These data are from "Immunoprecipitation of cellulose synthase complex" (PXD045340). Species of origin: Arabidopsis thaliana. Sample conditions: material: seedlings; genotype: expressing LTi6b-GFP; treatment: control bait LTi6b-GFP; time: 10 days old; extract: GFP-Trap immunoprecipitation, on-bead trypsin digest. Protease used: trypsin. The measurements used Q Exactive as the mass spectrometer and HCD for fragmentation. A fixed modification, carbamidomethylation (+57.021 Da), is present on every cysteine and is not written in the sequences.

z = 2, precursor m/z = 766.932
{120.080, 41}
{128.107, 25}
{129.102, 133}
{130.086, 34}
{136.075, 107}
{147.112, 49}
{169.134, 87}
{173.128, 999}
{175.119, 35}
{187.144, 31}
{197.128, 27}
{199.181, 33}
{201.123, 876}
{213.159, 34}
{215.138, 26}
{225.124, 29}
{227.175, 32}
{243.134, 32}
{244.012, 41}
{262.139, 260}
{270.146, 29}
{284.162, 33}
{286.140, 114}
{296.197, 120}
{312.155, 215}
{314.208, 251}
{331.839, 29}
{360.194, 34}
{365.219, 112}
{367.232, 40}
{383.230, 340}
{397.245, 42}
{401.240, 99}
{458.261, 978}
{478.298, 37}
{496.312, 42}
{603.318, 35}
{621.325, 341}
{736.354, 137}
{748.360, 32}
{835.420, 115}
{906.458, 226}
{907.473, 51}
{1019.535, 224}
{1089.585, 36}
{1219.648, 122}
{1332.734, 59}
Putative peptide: TVLSILAVDYPVDK (near certain)
Modifications: none; Elemental formula: C71H117N15O22; Cleavages seen: 11 of 13; Observed mass: 1531.849 Da; Peptide ends: one end was not made by the enzyme
Peaks accounted for: 147.11 (y1) | 262.14 (y2) | 458.26 (y4) | 621.33 (y5) | 736.35 (y6) | 835.42 (y7) | 906.46 (y8) | 1019.54 (y9) | 1219.65 (y11) | 1332.73 (y12) | 201.12 (b2) | 314.21 (b3) | 401.24 (b4) | 129.10 (y1-H2O) | 130.09 (y1-NH3) | 603.32 (y5-H2O) | 296.20 (b3-H2O) | 383.23 (b4-H2O) | 496.31 (b5-H2O) | 173.13 (a2) | 169.13 (internal PV-CO) | 197.13 (internal PV) | 199.18 (internal IL-CO) | 213.16 (internal VL) | 227.18 (internal IL) | 286.14 (internal AVD) | 312.16 (internal PVD) | 360.19 (internal YPV) | 136.08 (imm Y)